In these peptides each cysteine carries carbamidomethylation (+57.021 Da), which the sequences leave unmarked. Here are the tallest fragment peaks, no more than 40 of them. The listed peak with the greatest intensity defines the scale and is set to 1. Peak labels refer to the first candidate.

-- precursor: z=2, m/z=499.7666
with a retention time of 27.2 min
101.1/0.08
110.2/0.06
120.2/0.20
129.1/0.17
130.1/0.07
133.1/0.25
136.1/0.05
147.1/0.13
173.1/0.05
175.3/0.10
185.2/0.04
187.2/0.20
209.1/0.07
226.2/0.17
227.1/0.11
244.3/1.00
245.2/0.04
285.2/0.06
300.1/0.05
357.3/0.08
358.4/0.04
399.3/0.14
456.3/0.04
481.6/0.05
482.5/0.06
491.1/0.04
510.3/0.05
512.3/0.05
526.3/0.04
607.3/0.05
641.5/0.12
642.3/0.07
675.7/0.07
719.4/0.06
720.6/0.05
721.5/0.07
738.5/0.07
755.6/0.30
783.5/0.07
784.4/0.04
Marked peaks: 147.1 -> y(1)+ +K; 357.3 -> y(3)+ +IP; 456.3 -> y(4)+ +V; 641.5 -> y(6)+ +GQ; 755.6 -> y(7)+ +N; 129.1 -> y(1)-H2O+; 526.3 -> b(5)-NH3+; 226.2 -> b(2)-H2O+ or y(2)-H2O+; 244.3 -> y(2)+ or b(2)+
Hits:
1) DQNGQVIPK (confidence 0.99)
Calculated mass: 997.5193 Da
Precursor error: -0.6 ppm
Intensity explained: 46%
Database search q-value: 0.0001
Source protein: Lipoprotein (DR_1654, Q9RTV2)
Species: Deinococcus radiodurans

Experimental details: Origin (species): Deinococcus radiodurans R1 = ATCC 13939 = DSM 20539. Recorded for this sample: strain: R1 (ATCC 13939); material: whole-cell lysate; genotype: wild type; treatment: 8-oxoG-modified RNA bait; medium: TGY; time: harvested at OD600 0.8; extract: RNA affinity pull-down eluate. enzyme=trypsin. Precursors were fragmented using HCD. Expect fragment mass errors of up to 0.5 m/z.